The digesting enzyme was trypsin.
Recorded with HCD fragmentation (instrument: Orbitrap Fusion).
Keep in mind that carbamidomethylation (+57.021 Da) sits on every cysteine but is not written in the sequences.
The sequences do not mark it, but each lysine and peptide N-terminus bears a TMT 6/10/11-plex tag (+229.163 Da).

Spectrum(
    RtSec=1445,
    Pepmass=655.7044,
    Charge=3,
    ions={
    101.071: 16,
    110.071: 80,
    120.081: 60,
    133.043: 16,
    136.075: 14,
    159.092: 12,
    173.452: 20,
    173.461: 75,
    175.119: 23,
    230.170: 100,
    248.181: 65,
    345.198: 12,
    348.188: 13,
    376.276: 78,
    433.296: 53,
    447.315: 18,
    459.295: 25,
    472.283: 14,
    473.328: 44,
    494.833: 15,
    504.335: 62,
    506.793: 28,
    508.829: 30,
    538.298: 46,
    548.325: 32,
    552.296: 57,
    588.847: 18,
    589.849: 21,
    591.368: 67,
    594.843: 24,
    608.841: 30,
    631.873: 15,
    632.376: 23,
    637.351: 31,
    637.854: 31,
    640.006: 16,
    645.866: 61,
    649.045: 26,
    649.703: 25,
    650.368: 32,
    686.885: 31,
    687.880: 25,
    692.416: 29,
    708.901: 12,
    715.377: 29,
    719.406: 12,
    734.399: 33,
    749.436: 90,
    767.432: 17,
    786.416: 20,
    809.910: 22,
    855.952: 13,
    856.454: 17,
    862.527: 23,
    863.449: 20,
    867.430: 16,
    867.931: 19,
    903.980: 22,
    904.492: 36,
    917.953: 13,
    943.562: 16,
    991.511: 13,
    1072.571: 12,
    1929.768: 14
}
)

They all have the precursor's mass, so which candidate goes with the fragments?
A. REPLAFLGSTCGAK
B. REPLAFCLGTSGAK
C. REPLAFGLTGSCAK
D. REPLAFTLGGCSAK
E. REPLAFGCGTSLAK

Option B. Number of matched b and y ions: 5 for A, 13 for B, 4 for C, 4 for D and 4 for E.

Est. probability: 0.99
Peak assignments:
376.28: y1
447.32: y2
504.34: y3
591.37: y4
692.42: y5
749.44: y6
862.53: y7
943.56: b6
472.28: b6(2+)
552.30: b7(2+)
608.84: b8(2+)
637.35: b9(2+)
687.88: b10(2+)
786.42: b13-H2O(2+)
649.70: precursor-H2O(3+)
120.08: imm F
133.04: imm C(cam)
230.17: cleaved tag
637.85: b9(2+) 13C